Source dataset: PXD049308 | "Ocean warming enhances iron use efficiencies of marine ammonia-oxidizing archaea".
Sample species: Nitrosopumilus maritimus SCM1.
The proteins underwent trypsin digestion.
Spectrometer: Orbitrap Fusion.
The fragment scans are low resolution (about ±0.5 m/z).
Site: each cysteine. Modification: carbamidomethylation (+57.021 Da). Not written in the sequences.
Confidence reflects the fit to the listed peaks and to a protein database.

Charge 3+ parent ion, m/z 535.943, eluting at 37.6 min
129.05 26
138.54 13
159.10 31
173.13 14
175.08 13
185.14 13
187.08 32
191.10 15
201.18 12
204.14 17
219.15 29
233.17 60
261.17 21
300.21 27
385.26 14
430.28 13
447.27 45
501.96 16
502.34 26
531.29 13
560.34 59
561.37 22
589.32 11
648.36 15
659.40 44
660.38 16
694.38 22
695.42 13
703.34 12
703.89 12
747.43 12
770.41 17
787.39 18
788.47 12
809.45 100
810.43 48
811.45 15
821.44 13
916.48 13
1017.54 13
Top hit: DAIFAATEQVINEGK
Probability correct: 99%
Alternative assignments: none close
Modified residues: none; Share of listed intensity explained: 42%; Cleavages seen: 8 of 14; Protein: Isocitrate dehydrogenase (NAD(+)) (Nmar_1379, A9A2N6); Location: 300-314
Annotated peaks: 129.05 is y1-H2O | 159.10 is a2 | 187.08 is b2 | 204.14 is y2 | 300.21 is b3 | 385.26 is y7-H2O++ | 447.27 is y4 or b4 | 560.34 is y5 | 589.32 is b6 | 659.40 is y6 | 660.38 is y6 iso1 | 770.41 is y7-NH3 | 787.39 is y7 | 788.47 is y7 iso1 | 916.48 is y8 | 1017.54 is y9